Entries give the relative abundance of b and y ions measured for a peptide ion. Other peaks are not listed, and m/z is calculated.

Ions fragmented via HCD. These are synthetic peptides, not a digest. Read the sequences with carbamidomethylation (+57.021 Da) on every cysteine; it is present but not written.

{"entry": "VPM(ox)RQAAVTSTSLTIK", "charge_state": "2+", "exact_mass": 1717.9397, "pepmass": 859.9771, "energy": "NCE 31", "peaks": [[147.113, 100, "y1"], [361.245, 74, "y3"], [260.197, 67, "y2"], [869.466, 52, "b8"], [1245.626, 27, "b12"], [561.361, 26, "y5"], [474.329, 25, "y4"], [850.488, 25, "y8"], [699.361, 25, "b6"], [1459.757, 25, "b14"], [730.382, 23, "b14²⁺"], [770.398, 23, "b7"], [1020.594, 21, "y10"], [810.443, 20, "y15²⁺"], [1358.710, 18, "b13"]]}

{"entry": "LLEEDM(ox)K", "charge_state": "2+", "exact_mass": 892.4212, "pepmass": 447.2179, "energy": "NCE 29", "peaks": [[667.260, 100, "y5"], [780.344, 33, "y6"], [227.175, 31, "b2"], [294.148, 16, "y2"], [147.113, 14, "y1"], [538.218, 12, "y4"], [390.676, 6, "y6²⁺"], [409.175, 5, "y3"]]}

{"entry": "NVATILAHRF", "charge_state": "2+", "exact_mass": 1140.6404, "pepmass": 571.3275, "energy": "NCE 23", "peaks": [[928.536, 100, "y8"], [464.772, 63, "y8²⁺"], [643.367, 62, "y5"], [857.499, 60, "y7"], [214.119, 57, "b2"], [530.283, 47, "y4"], [488.788, 38, "b9²⁺"], [756.452, 33, "y6"], [285.156, 27, "b3"], [459.246, 24, "y3"], [386.203, 21, "b4"], [166.086, 14, "y1"], [322.187, 12, "y2"], [612.372, 12, "b6"], [514.306, 9, "y9²⁺"], [499.287, 8, "b5"], [429.253, 8, "y7²⁺"], [820.468, 6, "b8"], [683.409, 6, "b7"]]}